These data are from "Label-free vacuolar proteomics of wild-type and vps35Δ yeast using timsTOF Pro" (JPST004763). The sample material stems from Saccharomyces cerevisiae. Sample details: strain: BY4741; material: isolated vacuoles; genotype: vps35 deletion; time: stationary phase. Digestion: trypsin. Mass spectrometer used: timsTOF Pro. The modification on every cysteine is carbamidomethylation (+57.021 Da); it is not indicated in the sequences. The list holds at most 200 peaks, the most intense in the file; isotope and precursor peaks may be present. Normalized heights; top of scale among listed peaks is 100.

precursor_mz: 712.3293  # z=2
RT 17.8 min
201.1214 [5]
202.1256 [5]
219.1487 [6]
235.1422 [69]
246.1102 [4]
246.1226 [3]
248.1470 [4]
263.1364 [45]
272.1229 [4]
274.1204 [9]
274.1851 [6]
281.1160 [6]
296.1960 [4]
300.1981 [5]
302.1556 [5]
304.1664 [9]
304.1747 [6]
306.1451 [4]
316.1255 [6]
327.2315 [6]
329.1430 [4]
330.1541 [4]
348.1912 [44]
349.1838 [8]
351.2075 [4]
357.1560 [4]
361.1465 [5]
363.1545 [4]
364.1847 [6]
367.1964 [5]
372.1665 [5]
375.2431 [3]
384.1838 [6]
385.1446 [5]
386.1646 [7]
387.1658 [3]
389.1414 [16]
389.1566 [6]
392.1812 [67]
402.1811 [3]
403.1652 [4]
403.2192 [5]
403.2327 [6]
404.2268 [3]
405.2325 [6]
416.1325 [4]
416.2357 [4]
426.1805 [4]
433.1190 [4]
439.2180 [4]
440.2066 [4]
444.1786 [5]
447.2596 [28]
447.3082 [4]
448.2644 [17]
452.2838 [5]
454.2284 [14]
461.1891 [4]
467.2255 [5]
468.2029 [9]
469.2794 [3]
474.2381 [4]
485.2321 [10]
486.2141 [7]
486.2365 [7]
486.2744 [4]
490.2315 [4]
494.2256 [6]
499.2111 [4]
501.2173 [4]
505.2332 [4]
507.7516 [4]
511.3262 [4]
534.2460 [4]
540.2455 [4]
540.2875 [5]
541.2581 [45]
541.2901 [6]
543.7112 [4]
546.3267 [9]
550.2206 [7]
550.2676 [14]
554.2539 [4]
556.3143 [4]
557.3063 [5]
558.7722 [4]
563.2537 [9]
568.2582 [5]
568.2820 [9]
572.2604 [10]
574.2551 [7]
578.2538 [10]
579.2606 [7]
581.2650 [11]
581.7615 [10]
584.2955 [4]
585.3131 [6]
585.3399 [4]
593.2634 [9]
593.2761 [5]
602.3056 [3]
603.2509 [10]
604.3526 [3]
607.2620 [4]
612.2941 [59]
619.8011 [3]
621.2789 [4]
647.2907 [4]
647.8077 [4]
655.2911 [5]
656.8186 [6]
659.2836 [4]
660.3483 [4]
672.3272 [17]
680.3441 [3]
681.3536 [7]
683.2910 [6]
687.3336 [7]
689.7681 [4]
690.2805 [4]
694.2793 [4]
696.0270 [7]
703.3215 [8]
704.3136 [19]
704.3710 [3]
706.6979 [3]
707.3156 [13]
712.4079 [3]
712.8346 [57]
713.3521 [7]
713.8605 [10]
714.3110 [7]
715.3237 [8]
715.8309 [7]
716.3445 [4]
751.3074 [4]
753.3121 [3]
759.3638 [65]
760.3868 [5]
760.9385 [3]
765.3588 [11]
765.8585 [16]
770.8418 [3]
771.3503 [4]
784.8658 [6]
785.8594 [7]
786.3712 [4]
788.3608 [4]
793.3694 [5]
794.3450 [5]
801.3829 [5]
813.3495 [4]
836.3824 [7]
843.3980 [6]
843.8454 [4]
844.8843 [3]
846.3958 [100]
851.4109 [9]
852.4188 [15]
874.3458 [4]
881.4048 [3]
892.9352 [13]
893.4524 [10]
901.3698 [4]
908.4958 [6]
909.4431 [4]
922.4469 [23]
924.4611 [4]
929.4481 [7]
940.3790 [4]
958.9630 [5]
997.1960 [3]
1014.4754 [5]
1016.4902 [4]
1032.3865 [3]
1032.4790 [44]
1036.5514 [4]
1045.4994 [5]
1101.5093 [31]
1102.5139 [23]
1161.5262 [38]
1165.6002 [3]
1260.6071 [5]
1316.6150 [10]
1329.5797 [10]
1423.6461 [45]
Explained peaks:
- y3 +GYK, 367.1964
- y4 +S, 454.2284
- y5 +S, 541.2581
- y6 +A, 612.2941
- y7 +F, 759.3638
- y8 +S, 846.3958
- y9 +W, 1032.4790
- y10 +E, 1161.5262
- y10^2, 581.2650
- y11 +V, 1260.6071
- b2 +YV, 263.1364
- b3 +E, 392.1812
- b4 +W, 578.2538
- y3-18, 349.1838
- y9-18, 1014.4754
- y10-18^2, 572.2604
- b5-18, 647.2907
- b6-18, 794.3450
- a2, 235.1422
- a3, 364.1847
- a4, 550.2676
- p-18^2, 703.3215
- p, 1423.6461
- SFA internal, 306.1451
- EW internal, 316.1255
- b4 13C, 579.2606
- y10^2 13C, 581.7615
Best candidate: YVEWSFASSGYK, probability 99%
Modified residues: none
Chemical formula: C68H90N14O20
Precursor error: -1.1 ppm
Bonds covered: 9 of 11
Source protein: Endopolyphosphatase (PPN1, Q04119)
Protein positions: 661-672
Measured neutral mass: 1422.644 Da
Residues the ladder does not order: G10-K12